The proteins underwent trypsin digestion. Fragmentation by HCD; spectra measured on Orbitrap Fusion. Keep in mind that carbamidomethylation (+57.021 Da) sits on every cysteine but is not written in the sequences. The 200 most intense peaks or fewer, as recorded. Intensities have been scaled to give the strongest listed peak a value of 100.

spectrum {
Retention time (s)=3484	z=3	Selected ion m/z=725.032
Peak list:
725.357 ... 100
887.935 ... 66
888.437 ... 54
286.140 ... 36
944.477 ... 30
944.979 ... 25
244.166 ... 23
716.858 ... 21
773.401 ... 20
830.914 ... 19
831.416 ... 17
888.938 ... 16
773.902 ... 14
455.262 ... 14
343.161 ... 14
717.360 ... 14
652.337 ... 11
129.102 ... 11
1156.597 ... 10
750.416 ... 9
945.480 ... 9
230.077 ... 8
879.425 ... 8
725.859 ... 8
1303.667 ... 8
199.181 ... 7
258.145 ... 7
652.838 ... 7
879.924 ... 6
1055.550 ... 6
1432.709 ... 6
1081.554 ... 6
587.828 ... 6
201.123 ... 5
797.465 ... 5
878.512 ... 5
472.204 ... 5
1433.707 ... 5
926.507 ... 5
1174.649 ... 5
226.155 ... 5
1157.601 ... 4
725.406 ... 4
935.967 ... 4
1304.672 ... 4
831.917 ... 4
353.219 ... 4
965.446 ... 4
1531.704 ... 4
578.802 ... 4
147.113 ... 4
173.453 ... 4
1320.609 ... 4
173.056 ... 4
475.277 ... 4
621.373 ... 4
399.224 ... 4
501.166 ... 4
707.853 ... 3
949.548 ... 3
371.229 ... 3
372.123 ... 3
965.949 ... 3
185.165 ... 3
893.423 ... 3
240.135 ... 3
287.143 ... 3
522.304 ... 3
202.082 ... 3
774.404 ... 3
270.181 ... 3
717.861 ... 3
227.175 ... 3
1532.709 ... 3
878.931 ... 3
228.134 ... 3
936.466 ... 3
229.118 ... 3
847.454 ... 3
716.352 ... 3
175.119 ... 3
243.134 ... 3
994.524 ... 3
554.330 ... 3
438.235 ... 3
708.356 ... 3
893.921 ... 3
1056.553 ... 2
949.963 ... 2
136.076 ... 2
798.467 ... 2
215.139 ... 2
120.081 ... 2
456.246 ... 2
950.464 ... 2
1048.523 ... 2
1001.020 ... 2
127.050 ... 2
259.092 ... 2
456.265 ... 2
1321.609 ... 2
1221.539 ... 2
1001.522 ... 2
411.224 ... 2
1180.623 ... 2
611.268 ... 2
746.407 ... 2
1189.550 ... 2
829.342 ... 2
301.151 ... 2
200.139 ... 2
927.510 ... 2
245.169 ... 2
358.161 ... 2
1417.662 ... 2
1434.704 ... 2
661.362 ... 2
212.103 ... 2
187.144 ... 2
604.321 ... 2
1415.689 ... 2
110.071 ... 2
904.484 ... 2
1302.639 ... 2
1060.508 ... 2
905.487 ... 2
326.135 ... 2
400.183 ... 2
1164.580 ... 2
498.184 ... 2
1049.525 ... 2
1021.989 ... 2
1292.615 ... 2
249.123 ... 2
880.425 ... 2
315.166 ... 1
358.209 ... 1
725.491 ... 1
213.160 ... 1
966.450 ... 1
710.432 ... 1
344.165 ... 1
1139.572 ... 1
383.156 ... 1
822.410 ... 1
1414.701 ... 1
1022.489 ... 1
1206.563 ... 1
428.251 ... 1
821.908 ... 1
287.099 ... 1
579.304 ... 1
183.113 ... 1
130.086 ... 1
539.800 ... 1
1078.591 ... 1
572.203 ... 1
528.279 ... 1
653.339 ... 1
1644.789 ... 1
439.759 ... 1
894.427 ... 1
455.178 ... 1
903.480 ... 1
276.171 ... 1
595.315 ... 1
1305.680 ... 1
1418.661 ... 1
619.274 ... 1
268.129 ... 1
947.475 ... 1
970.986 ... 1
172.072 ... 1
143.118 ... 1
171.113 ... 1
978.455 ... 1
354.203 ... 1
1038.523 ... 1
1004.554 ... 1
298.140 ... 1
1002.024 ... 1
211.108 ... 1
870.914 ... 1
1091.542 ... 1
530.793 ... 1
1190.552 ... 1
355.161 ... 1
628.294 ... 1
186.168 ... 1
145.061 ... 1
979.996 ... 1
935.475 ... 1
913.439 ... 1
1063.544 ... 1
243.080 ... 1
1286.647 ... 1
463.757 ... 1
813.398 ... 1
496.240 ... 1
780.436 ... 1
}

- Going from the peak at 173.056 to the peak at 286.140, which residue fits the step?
  Measured gap 113.084 versus residue mass 113.084: a match to leucine or isoleucine (L/I).

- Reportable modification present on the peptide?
  No, nothing to report.

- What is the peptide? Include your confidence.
  GDIINDIEFTEESRVPNPK (very strong)

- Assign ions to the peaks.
  - immonium F, 120.081
- y1-H2O, 129.102
- y1-NH3, 130.086
- a2, 145.061
- y1, 147.113
- b2, 173.056
- int II-CO, 199.181
- int DI-CO, 201.123
- int ND-CO, 202.082
- int PN, 212.103
- int IE-CO, 215.139
- y2-H2O, 226.155
- int II, 227.175
- y4 2+, 228.134
- int DI, 229.118
- int ND, 230.077
- int IE, 243.134
- y2, 244.166
- y2 iso1, 245.169
- int FT, 249.123
- a3, 258.145
- int EE, 259.092
- b3-H2O, 268.129
- b3, 286.140
- b3 iso1, 287.143
- int IND, 343.161
- int IND iso1, 344.165
- int DIE, 358.161
- y3, 358.209
- a4, 371.229
- b4, 399.224
- y4-NH3, 438.235
- y4, 455.262
- int DIIN, 456.246
- y4 iso1, 456.265
- y8 2+, 463.757
- int NDIE, 472.204
- b5-NH3, 496.240
- y9 2+, 528.279
- y5, 554.330
- y10 2+, 578.802
- y10 2+ iso1, 579.304
- b6-NH3, 611.268
- b6, 628.294
- y11 2+, 652.337
- y11 2+ iso1, 652.838
- y11 2+ iso2, 653.339
- y12-H2O 2+, 707.853
- y12-H2O 2+ iso1, 708.356
- y6, 710.432
- y12 2+, 716.858
- y12 2+ iso1, 717.360
- y12 2+ iso2, 717.861
- y13 2+, 773.401
- y13 2+ iso1, 773.902
- y13 2+ iso2, 774.404
- y7-NH3, 780.436
- y7, 797.465
- y7 iso1, 798.467
- y14-H2O 2+, 821.908
- y14-H2O 2+ iso1, 822.410
- y14 2+, 830.914
- y14 2+ iso1, 831.416
- y14 2+ iso2, 831.917
- y15-H2O 2+, 878.931
- y15-NH3 2+, 879.425
- y15-NH3 2+ iso1, 879.924
- y15-NH3 2+ iso2, 880.425
- y15 2+, 887.935
- y15 2+ iso1, 888.437
- y15 2+ iso2, 888.938
- y8, 926.507
- y8 iso1, 927.510
- y16-H2O 2+, 935.475
- y16-NH3 2+, 935.967
- y16-NH3 2+ iso1, 936.466
- y16 2+, 944.477
- y16 2+ iso1, 944.979
- y16 2+ iso2, 945.480
- y17 2+, 1001.020
- y17 2+ iso1, 1001.522
- y17 2+ iso2, 1002.024
- y9-NH3, 1038.523
- y9, 1055.550
- y9 iso1, 1056.553
- y10-NH3, 1139.572
- y10, 1156.597
- y10 iso1, 1157.601
- y11-NH3, 1286.647
- y11, 1303.667
- y11 iso1, 1304.672
- y11 iso2, 1305.680
- y12-H2O, 1414.701
- y12-NH3, 1415.689
- y12, 1432.709
- y12 iso1, 1433.707
- y12 iso2, 1434.704

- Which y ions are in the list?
  y1, y2, y3, y4, y5, y6, y7, y8, y9, y10, y11, y12, y13, y14, y15, y16 and y17.

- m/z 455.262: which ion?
  The m/z 455.262 peak is y4, meaning the last 4 residues (PNPK), charge 1+.

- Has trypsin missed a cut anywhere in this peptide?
  1 left uncut: after R14.